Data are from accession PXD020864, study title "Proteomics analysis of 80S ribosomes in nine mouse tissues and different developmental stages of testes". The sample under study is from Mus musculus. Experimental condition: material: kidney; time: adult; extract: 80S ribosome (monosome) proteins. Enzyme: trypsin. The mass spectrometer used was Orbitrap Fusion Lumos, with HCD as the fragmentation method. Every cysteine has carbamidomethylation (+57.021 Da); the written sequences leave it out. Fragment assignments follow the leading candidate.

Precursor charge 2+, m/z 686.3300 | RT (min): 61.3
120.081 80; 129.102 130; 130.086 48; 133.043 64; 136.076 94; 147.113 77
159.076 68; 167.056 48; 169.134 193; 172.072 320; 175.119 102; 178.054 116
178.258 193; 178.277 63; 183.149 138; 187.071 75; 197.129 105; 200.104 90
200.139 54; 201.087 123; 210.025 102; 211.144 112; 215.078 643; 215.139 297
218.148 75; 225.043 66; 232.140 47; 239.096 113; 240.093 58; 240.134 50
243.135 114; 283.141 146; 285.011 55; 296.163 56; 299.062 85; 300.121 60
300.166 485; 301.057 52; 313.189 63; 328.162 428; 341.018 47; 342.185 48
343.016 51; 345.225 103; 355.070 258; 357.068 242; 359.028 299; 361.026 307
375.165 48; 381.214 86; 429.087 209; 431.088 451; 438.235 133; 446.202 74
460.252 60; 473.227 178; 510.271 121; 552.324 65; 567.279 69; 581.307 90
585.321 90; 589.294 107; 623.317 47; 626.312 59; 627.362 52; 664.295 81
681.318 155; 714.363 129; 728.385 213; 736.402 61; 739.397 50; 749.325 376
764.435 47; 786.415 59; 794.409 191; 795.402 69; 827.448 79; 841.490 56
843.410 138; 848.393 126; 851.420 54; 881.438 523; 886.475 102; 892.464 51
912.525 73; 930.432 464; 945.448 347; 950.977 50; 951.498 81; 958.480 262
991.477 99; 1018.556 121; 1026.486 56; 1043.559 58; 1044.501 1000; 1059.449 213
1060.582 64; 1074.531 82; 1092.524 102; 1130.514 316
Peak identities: 147.113 [y1 +K], 218.148 [y2 +A], 381.214 [y3 +Y], 438.235 [y4 +G], 567.279 [y5 +E], 681.318 [y6 +N], 794.409 [y7 +L], 881.438 [y8 +S], 1044.501 [y9 +Y], 215.078 [b2 +[+43.0058]-GN], 328.162 [b3 +I], 129.102 [y1-H2O], 130.086 [y1-NH3], 200.139 [y2-H2O], 664.295 [y6-NH3], 1026.486 [y9-H2O], 300.166 [a3], 136.076 [imm Y]
Interpretation: [+43.0058]-GNIYSLNEGYAK [85%]
Molecular formula: C60H90N16O21
Precursor error: -0.9 ppm
Bond coverage: 10 of 11
Neutral mass: 1370.645 Da